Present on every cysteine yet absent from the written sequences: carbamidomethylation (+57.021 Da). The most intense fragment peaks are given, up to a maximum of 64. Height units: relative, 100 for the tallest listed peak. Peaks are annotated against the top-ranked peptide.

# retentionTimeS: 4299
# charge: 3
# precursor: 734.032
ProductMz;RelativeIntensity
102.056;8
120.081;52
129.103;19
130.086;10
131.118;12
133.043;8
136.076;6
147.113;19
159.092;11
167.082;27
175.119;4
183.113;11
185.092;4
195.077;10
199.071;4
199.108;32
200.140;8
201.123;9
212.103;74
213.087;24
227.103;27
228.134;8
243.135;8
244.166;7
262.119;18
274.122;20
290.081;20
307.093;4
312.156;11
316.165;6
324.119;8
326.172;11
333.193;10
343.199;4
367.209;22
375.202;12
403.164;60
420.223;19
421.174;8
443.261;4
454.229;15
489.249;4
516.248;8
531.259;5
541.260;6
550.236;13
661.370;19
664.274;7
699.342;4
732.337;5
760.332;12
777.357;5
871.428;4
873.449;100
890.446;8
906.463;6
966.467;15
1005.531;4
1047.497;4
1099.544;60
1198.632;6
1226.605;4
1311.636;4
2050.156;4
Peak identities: y7+ = 873.449; internal-PN = 212.103; y9+ = 1099.544; b3+ = 403.164; imm. F = 120.081; internal-PE-CO = 199.108; internal-PE = 227.103; internal-PD = 213.087; internal-CE = 290.081; b2+ = 274.122; y5+ = 661.370; y1-H2O+ = 129.103; y3+ = 420.223; y1+ = 147.113; internal-FN = 262.119; internal-PDLQ = 454.229; internal-CELF = 550.236; internal-LFN = 375.202; b6-NH3+ = 760.332; imm. W = 159.092; internal-PDL = 326.172; y2+ = 333.193; y1-NH3+ = 130.086; internal-NI-CO = 200.140; imm. E = 102.056; b4+ = 516.248; internal-NI = 228.134; imm. C(cam) = 133.043; internal-EL = 243.135; b7+ = 890.446; internal-PDLQS = 541.260; y2-NH3+ = 316.165; b6+ = 777.357; y4-NH3+ = 531.259; internal-PD-CO = 185.092
Candidate: ICELFNIPNPEPDLQSWK
Estimated confidence: 99%
Modified residues: only the fixed ones | Chemical formula: C100H150N24O30S | Calculated mass: 2199.0670 Da | Bonds covered: 11 of 17 | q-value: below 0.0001 | Precursor neutral mass: 2199.074 Da | Residues the ladder does not order: I1-C2, F5-N6, P8-N9, P10-E11, P12-D13, L14-Q15

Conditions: Sample conditions: material: cell pellet. Proteins were proteolysed with trypsin. Measured on Q Exactive.